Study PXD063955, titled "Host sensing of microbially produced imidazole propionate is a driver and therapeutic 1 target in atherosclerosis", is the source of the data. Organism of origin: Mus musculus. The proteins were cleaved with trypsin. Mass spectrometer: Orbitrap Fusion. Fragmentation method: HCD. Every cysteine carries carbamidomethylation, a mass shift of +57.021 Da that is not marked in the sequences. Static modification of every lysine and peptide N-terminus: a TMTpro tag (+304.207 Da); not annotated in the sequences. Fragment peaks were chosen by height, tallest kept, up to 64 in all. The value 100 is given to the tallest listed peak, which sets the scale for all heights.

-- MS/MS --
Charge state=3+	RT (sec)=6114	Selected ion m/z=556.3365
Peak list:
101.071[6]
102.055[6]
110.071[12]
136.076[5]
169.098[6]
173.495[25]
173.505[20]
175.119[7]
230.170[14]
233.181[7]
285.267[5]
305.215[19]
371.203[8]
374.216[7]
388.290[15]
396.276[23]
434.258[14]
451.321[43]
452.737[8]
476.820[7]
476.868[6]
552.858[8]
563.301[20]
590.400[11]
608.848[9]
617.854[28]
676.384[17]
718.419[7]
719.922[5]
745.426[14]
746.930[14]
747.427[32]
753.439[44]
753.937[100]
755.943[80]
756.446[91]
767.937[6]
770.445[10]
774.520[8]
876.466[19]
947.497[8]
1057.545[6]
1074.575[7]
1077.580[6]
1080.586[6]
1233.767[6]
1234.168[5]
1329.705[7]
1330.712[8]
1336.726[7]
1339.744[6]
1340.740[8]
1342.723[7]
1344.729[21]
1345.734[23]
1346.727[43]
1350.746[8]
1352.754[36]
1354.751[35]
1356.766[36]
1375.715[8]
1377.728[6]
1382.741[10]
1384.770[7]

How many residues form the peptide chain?
9 residues.

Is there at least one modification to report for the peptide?
No, none.

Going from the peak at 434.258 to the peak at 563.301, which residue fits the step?
That is a gap of 129.043, so it matches glutamate (E) (residue mass 129.043).

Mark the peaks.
{"y1 +K": 451.32, "y4++ +ALR": 396.28, "y7++ +LAE": 552.86, "b1 +E": 434.26, "b2 +E": 563.30, "b3 +L": 676.38, "b4 +A": 747.43, "b5 +E": 876.47, "b6 +A": 947.50, "b8++ +LR": 608.85, "y2-NH3": 590.40, "y4-NH3": 774.52, "Imm-E": 102.06, "whole tag": 305.22}

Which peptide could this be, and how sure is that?
EELAEALRK
Posterior probability: 0.99

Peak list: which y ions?
y1, y4 and y7.

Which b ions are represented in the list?
b1, b2, b3, b4, b5, b6 and b8.

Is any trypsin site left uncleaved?
Yes: after R8 (1 in all).

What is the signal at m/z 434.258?
At m/z 434.258: b1, corresponding to the first residue (E), charge 1+.